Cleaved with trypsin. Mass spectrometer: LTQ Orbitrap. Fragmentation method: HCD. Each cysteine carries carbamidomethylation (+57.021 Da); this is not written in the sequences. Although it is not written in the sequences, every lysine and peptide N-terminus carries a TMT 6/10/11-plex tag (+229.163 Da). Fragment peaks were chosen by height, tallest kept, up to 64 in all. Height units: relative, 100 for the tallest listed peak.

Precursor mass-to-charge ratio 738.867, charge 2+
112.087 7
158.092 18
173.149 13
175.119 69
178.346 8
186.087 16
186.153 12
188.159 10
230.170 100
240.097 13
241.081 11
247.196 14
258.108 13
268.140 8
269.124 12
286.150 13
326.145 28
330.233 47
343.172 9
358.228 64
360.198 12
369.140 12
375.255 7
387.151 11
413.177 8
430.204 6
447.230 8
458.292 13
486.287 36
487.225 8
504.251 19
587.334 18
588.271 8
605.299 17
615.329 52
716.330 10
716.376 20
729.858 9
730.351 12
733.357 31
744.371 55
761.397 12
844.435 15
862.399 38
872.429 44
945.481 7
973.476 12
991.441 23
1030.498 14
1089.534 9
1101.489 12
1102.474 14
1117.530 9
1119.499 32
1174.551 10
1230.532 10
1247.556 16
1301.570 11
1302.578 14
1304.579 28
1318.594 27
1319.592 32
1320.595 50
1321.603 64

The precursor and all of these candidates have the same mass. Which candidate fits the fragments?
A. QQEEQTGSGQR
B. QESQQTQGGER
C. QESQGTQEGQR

The answer is A, QQEEQTGSGQR. A count of matched b and y ions gives 18 for A, 3 for B and 6 for C.

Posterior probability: 0.99
Fragment ions:
- 112.087: R-NH3 immonium
- 158.092: y1-NH3
- 175.119: y1
- 186.087: internal GQ
- 230.170: whole tag
- 240.097: internal QE-H2O
- 258.108: internal QE
- 286.150: y2-NH3
- 330.233: a1
- 343.172: y3-NH3
- 358.228: b1
- 360.198: y3
- 369.140: internal QEE-H2O
- 387.151: internal QEE
- 430.204: y4-NH3
- 447.230: y4
- 458.292: a2
- 486.287: b2
- 487.225: y5-NH3
- 504.251: y5
- 587.334: a3
- 588.271: y6-NH3
- 605.299: y6
- 615.329: b3
- 716.330: y7-NH3
- 716.376: a4
- 729.858: precursor-H2O++
- 730.351: precursor-NH3++
- 733.357: y7
- 744.371: b4
- 844.435: a5
- 862.399: y8
- 872.429: b5
- 945.481: a6
- 973.476: b6
- 991.441: y9
- 1030.498: b7
- 1089.534: a8
- 1101.489: y10-H2O
- 1102.474: y10-NH3
- 1117.530: b8
- 1119.499: y10
- 1174.551: b9